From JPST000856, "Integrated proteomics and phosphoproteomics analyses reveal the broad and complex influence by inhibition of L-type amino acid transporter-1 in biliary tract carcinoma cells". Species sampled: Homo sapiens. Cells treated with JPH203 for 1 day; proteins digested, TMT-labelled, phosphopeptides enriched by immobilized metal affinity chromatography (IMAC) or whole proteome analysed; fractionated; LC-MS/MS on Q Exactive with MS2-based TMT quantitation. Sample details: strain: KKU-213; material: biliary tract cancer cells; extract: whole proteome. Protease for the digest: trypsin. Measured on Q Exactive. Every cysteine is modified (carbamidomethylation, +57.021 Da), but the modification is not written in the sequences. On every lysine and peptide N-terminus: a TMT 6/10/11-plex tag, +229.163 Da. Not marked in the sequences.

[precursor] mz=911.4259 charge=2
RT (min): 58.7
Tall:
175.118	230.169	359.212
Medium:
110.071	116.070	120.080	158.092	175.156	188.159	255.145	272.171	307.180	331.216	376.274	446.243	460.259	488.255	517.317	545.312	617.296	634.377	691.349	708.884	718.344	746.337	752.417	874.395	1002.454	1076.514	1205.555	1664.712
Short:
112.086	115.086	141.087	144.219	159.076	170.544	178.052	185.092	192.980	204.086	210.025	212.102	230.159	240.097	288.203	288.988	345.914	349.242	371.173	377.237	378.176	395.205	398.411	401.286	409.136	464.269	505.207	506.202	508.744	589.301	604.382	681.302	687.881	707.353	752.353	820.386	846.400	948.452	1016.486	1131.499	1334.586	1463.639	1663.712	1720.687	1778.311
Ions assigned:
ion	m/z
y1 +R	175.12
y2 +P	272.17
y7	691.35
y8 +E	820.39
y9 +Q	948.45
y10 +Q	1076.51
y11 +E	1205.56
y12 +E	1334.59
b1 +E	359.21
b2 +E	488.26
b3 +E	617.30
b4 +E	746.34
b5 +Q	874.40
b6 +Q	1002.45
b7 +E	1131.50
b11	1463.64
y1-NH3	158.09
y2-NH3	255.15
a1	331.22
a2	460.26
a3	589.30
a4	718.34
a5	846.40
internal AS	159.08
internal SP	185.09
imm. R-NH3	112.09
imm. F	120.08
whole tag	230.17
Candidate: EEEEQQEGGFASPR [99%]
Modified residues: only the fixed ones
Organism: Homo sapiens
Observed mass: 1820.837 Da